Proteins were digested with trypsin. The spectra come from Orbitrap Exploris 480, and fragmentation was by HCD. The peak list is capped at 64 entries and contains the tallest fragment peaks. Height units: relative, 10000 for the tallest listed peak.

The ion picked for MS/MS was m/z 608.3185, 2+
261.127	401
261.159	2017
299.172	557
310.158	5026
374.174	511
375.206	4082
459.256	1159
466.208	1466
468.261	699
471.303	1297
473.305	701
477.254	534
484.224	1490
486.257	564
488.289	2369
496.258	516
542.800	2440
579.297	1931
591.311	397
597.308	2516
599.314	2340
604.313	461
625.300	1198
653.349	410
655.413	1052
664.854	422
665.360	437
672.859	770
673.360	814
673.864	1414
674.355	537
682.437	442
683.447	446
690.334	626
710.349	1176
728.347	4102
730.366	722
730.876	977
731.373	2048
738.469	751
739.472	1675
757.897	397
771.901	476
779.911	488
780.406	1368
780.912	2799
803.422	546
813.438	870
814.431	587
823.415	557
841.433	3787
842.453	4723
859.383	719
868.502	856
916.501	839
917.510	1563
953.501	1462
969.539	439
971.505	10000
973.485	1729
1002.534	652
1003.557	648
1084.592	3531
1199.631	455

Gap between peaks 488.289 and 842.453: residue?
The residue matching the gap of 354.164 is lysine (K) with biotinylation, residue mass 354.173.

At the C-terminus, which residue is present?
K, that is, lysine.

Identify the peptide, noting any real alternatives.
- MLEK(+226.08)LMPK (very likely, 90%)

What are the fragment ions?
375.21 y3, 488.29 y4, 842.45 y5, 971.51 y6, 486.26 y6^2, 1084.59 y7, 542.80 y7^2, 374.17 b3, 728.35 b4, 841.43 b5, 953.50 y6-H2O, 477.25 y6-H2O^2, 823.42 b5-H2O, 813.44 a5, 599.31 precursor-H2O^2, 468.26 int K(+226.08)L, 484.22 int EK(+226.08), 579.30 int LEK(+226.08)-H2O, 597.31 int LEK(+226.08)